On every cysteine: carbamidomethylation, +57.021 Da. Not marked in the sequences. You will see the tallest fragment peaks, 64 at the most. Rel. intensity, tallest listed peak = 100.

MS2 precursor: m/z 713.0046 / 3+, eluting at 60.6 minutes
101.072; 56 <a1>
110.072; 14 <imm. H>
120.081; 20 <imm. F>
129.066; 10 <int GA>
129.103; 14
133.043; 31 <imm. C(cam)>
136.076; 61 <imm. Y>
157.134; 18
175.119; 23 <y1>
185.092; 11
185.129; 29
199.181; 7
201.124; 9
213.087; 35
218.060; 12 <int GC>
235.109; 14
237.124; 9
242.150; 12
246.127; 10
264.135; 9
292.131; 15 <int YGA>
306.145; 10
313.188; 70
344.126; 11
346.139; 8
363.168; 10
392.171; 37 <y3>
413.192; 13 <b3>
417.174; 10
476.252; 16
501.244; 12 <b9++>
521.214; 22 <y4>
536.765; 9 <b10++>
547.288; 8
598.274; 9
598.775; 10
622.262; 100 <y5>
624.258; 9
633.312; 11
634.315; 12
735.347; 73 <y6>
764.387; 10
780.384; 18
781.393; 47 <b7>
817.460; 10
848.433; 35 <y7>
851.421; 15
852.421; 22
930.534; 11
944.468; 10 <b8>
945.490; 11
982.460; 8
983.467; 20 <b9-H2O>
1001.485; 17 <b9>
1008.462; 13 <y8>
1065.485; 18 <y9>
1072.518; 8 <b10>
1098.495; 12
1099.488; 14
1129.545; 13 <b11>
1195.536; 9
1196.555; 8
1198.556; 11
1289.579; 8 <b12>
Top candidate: QFHPTGIYGAGCLITEGCR (0.99)
Mods: only the fixed ones
Monoisotopic mass: 2135.9881 Da
Precursor error: +1.8 ppm
Source protein: Succinate dehydrogenase [ubiquinone] flavoprotein subunit, mitochondrial (SDHA, P31040)
Protein's organism: Homo sapiens
Stretches of unproven order: Q1-H3, P4-I7, G17-C18

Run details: Species sampled: Homo sapiens. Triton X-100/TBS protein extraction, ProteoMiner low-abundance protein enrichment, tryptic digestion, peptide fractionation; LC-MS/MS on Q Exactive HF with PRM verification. Sample conditions: material: liver tissue; method: LC-MS/MS, Q Exactive HF. Fragment ions were generated by HCD.